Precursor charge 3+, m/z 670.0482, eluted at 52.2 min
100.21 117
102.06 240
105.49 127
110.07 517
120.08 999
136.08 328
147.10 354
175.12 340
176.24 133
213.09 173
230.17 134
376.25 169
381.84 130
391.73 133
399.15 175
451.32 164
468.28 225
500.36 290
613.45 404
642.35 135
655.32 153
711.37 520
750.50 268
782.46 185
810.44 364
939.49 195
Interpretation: (tmtpro)-YEGGVETFAHLIVLR [high]
Precursor error: +5.7 ppm | Protein: Alpha-1-acid glycoprotein 1 (Orm1, Q60590) | Protein positions: 110-124 | Organism: Mus musculus | Observed mass: 2007.123 Da
Assignments: 102.06 [immonium E] | 110.07 [immonium H] | 120.08 [immonium F] | 136.08 [immonium Y] | 175.12 [y1] | 468.28 [b1] | 500.36 [y4] | 613.45 [y5] | 711.37 [b4] | 750.50 [y6] | 810.44 [b5] | 939.49 [b6]

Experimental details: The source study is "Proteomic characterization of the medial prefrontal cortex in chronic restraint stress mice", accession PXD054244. Sample: Mus musculus. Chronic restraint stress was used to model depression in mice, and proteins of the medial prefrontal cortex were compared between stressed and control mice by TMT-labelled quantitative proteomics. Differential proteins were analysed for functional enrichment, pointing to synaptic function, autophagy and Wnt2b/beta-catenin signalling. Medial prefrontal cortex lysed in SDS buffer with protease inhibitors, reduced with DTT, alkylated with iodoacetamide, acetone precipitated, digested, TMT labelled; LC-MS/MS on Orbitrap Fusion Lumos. Sample details: material: medial prefrontal cortex. The sample was digested using trypsin. Data acquired on Orbitrap Fusion Lumos.